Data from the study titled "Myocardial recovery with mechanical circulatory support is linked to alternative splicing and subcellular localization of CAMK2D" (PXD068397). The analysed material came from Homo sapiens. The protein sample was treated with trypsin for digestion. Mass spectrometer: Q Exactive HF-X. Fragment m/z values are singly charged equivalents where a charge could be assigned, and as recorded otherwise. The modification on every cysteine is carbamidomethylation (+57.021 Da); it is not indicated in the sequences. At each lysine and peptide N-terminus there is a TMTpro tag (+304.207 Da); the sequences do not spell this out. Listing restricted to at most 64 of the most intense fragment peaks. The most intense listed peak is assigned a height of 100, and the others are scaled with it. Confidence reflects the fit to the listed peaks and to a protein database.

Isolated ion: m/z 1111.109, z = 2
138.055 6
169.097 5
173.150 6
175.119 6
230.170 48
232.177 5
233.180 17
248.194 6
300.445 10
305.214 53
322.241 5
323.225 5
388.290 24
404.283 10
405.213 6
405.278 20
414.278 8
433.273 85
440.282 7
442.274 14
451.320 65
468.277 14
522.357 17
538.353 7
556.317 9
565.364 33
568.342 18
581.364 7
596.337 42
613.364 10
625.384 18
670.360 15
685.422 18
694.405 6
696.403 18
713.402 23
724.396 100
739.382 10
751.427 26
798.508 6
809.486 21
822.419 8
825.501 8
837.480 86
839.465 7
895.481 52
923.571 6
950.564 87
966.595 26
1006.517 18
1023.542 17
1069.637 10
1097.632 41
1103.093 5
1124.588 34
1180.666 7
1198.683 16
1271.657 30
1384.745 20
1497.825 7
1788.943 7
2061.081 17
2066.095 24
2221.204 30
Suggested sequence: QYQLLFTQGSGENK (prob. 99%)
PTMs: only the fixed ones; Molecular formula: C87[13C]14H159N21[15N]4O30; Backbone bonds with an ion: 12 of 13; Protein match: Signal peptide peptidase (HM13, Q8TCT9); Protein positions: 137-150; Residues whose order the peaks leave open: G9-S10
Annotated peaks:
- 305.214: intact tag
- 405.213: internal-YQL
- 405.278: a1
- 433.273: b1
- 451.320: y1
- 565.364: y2
- 568.342: a2
- 596.337: b2
- 694.405: y3
- 696.403: a3
- 724.396: b3
- 751.427: y4
- 809.486: a4
- 837.480: b4
- 895.481: y6
- 950.564: b5
- 1006.517: y7-NH3
- 1023.542: y7
- 1069.637: a6
- 1097.632: b6
- 1124.588: y8
- 1180.666: b7-H2O
- 1198.683: b7
- 1271.657: y9
- 1384.745: y10
- 1497.825: y11
- 1788.943: y13
- 2221.204: parent